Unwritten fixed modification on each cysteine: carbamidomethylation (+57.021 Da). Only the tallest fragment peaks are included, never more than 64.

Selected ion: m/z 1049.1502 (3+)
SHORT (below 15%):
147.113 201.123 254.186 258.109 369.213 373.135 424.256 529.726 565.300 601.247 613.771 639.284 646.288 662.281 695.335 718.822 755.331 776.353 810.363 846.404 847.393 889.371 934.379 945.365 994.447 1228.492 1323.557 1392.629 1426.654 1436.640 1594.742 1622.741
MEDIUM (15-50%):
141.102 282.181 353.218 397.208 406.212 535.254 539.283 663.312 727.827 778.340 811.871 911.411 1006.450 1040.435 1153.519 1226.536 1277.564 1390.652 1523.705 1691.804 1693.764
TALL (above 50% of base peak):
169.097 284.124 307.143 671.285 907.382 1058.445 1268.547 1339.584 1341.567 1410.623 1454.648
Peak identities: y1 = 147.11, y2 = 307.14, y3 = 406.21, y4 = 535.25, y5 = 663.31, y6 = 778.34, y7 = 907.38, y8 = 1006.45, y9 = 1153.52, y10 = 1268.55, y11 = 1339.58, y12 = 1410.62, y13 = 1523.71, y14 = 1594.74, y15 = 1691.80, y15 2+ = 846.40, b2 = 201.12, b6 = 695.34, b7 = 810.36, b8 = 911.41, b9 = 1058.45, b9 2+ = 529.73, b11 = 1226.54, b11 2+ = 613.77, b12 = 1341.57, b12 2+ = 671.29, b13 = 1454.65, b13 2+ = 727.83, b14 2+ = 776.35, b15 = 1622.74, b15 2+ = 811.87, y5-NH3 = 646.29, y7-H2O = 889.37, b9-CH4SO = 994.45, b9-H2O = 1040.44, b12-CH4SO = 1277.56, b12-H2O = 1323.56, b12-H2O 2+ = 662.28, b13-CH4SO = 1390.65, b13-H2O = 1436.64, b13-H2O 2+ = 718.82, a13 = 1426.65, PA-CO internal = 141.10, PA internal = 169.10, QE internal = 258.11, LPA internal = 282.18, PAD internal = 284.12, PAIA internal = 353.22, EDQ internal = 373.14, PADL internal = 397.21, PAIAA internal = 424.26, PAIAAD internal = 539.28, PADLPA internal = 565.30
Match: LSEVEHDTM[Oxidation]PADLPAIAADFVEDQEVCK (firm, 98%)
Modified residues: oxidation on M9; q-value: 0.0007; Protein match: Albumin (Alb, P07724); Measured neutral mass: 3144.429 Da; Termini: one end was not made by the enzyme

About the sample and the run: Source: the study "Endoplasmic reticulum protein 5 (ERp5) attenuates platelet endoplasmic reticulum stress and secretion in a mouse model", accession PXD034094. The sample analysed here came from Mus musculus. The study asks how loss of the intracellular protein disulphide isomerase ERp5 (Pdia6) affects platelet ER stress and secretion, using mice with a platelet-specific ERp5 knockout (Pf4Cre+/ERp5fl/fl) and wild-type controls. Platelet lysates and thrombin-activated releasates were profiled by label-free proteomics. Sample details: genotype: wild type; material: platelet releasate; treatment: thrombin 0.5 U/ml; time: 5 min; sex: male. For digestion, trypsin was used. The instrument was Q Exactive HF, and the fragmentation method was HCD.